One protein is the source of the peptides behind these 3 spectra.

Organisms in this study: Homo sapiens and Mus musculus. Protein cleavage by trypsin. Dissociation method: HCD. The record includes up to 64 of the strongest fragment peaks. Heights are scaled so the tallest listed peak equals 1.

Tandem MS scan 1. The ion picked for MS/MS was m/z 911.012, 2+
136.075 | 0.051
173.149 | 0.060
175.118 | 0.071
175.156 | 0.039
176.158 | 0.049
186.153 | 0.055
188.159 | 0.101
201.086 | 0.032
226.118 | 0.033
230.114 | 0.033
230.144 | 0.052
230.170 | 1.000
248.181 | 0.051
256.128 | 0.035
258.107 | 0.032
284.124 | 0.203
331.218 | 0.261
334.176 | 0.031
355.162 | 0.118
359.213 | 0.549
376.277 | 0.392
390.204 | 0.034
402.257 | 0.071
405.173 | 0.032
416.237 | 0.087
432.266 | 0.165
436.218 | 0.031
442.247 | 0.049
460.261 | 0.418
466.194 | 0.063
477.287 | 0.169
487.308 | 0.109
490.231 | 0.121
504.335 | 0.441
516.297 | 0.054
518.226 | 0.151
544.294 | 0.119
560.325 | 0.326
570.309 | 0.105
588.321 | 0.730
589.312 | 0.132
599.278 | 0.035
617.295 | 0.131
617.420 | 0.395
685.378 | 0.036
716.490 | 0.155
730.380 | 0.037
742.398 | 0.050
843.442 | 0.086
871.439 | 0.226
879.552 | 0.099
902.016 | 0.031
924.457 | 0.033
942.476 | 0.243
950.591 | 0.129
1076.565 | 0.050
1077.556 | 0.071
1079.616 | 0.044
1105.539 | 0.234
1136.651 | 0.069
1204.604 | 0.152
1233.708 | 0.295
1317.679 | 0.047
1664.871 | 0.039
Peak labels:
376.28  y1
504.34  y2
617.42  y3
716.49  y4
879.55  y5
950.59  y6
1136.65  y8
1233.71  y9
359.21  b1
460.26  b2
588.32  b3
685.38  b4
742.40  b5
871.44  b6
942.48  b7
1105.54  b8
1204.60  b9
487.31  y2-NH3
442.25  b2-H2O
570.31  b3-H2O
924.46  b7-H2O
331.22  a1
432.27  a2
560.33  a3
843.44  a6
902.02  parent-H2O^2
201.09  int. EA
226.12  int. QP
230.11  int. TQ
258.11  int. GEA
284.12  int. PGE
334.18  int. AYV
355.16  int. PGEA
518.23  int. PGEAY
617.30  int. PGEAYV
136.08  immonium Y
230.17  cleaved tag
Hits: {"[TMT6plex]-ETQPGEAYVIQK[TMT6plex]": "99%"}

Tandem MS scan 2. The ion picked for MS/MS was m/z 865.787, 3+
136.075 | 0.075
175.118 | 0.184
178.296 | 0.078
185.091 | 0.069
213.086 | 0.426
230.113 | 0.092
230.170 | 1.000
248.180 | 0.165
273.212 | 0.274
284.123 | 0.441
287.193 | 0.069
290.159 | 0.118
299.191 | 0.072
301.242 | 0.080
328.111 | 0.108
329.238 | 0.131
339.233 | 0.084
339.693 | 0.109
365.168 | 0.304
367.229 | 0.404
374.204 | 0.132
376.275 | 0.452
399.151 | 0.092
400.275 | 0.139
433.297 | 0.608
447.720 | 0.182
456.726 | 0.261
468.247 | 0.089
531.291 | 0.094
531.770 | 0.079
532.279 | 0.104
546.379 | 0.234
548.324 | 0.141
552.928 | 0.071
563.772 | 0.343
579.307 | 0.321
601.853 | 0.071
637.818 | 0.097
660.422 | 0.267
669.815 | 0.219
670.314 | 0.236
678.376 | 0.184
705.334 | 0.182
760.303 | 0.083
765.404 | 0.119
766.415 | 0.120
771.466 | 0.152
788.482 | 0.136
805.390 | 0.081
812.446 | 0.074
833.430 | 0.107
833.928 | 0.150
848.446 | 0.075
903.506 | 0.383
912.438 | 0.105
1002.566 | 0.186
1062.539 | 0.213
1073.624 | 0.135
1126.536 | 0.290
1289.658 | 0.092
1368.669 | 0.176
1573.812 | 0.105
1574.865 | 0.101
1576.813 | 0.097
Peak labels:
376.28  y1
433.30  y2
546.38  y3
660.42  y4
788.48  y5
903.51  y6
1002.57  y7
1073.62  y8
367.23  b1
579.31  b3
290.16  b3^2
678.38  b4
339.69  b4^2
765.40  b5
912.44  b6
456.73  b6^2
1126.54  b8
563.77  b8^2
669.82  b10^2
705.33  b11^2
771.47  y5-NH3
374.20  b5-H2O^2
848.45  b6-CH4SO
447.72  b6-H2O^2
1062.54  b8-CH4SO
339.23  a1
185.09  int. PD-CO
213.09  int. PD
284.12  int. PDA
328.11  int. DPD
399.15  int. DPDA
468.25  int. PDALA
230.17  cleaved tag
670.31  b10^2+i
Hits: {"[TMT6plex]-HPDVSM[Oxidation]VDPDALAVDQNLGK[TMT6plex]": "99%"}

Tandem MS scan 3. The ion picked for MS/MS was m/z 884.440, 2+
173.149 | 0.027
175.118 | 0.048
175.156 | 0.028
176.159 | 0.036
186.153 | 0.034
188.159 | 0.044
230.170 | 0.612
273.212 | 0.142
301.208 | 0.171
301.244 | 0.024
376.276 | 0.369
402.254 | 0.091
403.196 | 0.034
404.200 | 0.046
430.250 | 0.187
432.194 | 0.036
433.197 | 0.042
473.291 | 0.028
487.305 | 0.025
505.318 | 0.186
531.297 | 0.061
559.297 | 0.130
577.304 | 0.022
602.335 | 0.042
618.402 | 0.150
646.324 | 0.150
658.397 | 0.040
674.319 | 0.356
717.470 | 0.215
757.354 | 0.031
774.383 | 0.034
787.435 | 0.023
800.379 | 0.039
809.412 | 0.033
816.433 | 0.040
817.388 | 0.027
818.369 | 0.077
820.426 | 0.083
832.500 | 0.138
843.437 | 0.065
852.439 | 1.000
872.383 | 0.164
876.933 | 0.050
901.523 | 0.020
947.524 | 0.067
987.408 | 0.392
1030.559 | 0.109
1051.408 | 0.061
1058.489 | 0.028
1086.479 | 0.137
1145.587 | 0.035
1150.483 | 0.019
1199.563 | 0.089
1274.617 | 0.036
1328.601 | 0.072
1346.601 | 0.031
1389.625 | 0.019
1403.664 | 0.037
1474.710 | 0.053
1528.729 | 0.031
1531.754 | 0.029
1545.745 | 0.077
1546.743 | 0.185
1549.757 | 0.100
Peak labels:
376.28  y1
505.32  y2
618.40  y3
717.47  y4
832.50  y5
947.52  y6
301.21  b1
430.25  b2
559.30  b3
674.32  b4
1051.41  b7
1150.48  b8
487.31  y2-H2O
1030.56  y7-CH4SO
1145.59  y8-CH4SO
757.35  b5-CH4SO
872.38  b6-CH4SO
987.41  b7-CH4SO
1086.48  b8-CH4SO
1199.56  b9-CH4SO
1328.60  b10-CH4SO
273.21  a1
402.25  a2
531.30  a3
646.32  a4
852.44  parent-CH4SO^2
230.17  cleaved tag
Hits: {"[TMT6plex]-AEEDM[Oxidation]DDVLEK[TMT6plex]": "99%"}

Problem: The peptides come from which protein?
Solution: Microtubule-associated protein 1B (Map1b, P14873, Mus musculus).